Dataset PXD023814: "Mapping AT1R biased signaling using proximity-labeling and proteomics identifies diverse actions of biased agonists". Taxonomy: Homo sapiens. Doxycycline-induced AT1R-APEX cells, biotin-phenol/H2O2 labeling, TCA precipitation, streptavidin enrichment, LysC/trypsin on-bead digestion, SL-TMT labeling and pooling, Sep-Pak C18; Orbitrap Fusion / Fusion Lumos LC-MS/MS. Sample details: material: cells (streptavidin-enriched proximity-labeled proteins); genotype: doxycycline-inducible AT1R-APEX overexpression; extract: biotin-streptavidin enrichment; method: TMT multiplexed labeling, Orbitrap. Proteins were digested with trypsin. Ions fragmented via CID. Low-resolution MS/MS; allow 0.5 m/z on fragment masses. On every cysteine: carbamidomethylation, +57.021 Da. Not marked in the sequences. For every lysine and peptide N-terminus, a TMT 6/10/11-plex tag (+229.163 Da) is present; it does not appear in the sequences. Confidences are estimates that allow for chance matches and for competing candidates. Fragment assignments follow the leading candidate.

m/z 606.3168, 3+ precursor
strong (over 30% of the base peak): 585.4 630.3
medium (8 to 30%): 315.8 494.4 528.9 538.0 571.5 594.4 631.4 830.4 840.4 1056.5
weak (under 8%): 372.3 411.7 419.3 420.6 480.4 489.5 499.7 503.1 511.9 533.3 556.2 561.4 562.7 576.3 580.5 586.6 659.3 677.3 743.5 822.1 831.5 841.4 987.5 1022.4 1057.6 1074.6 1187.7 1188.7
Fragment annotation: 419.3 [y3 +PFR]; 533.3 [y4 +N]; 630.3 [y5 +P]; 315.8 [y5++]; 743.5 [y6 +L]; 830.4 [y7 +S]; 489.5 [y8++ +F]; 677.3 [b4]; 840.4 [b5 +Y]; 987.5 [b6 +F]; 494.4 [b6++]; 1074.6 [b7 +S]; 538.0 [b7++]; 1187.7 [b8 +L]; 594.4 [b8++]; 1056.5 [b7-H2O]; 528.9 [b7-H2O++]; 585.4 [b8-H2O++]; 631.4 [y5 isotope]; 831.5 [y7 isotope]; 841.4 [b5 isotope]; 1057.6 [b7-H2O isotope]; 1188.7 [b8 isotope]
Rank 1: SWSSYFSLPNPFR (prob. 99%)
Mods: only the fixed ones | Calculated mass: 1815.9147 Da | Mass error: +7.6 ppm | Matched intensity: 90% | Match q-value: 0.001 | Protein match: Insulin receptor substrate 4 (IRS4, O14654) | Protein positions: 804-816 | Observed mass: 1815.929 Da